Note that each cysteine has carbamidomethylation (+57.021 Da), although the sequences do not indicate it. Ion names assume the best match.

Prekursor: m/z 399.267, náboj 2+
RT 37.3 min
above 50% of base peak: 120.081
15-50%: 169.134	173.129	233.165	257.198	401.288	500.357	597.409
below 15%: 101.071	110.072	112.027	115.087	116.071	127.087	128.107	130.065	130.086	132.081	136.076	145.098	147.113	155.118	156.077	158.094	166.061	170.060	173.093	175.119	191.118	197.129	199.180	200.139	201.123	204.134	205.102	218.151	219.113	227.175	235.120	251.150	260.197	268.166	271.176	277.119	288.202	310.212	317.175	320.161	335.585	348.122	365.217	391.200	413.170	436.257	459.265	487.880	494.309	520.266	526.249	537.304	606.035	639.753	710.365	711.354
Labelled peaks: y1+ +R = 175.119; y2+ +L = 288.202; y3+ +I = 401.288; y4+ +V = 500.357; y5+ +P = 597.409; b2+ +TV = 201.123; y1-NH3+ = 158.094; y2-NH3+ = 271.176; a2+ = 173.129; int. PVI = 310.212
Hits:
- TVPVILR: secure, 99%
PTMs: none | Calculated mass: 796.5171 Da | Matched intensity: 34% | Stretches of unproven order: T1-V2

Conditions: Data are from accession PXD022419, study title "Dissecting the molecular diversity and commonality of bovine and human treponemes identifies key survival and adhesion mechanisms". Experimental condition: organism: Treponema pedis; material: cell pellet. Peptides were generated by digestion with trypsin. What were the spectra measured on? Q Exactive.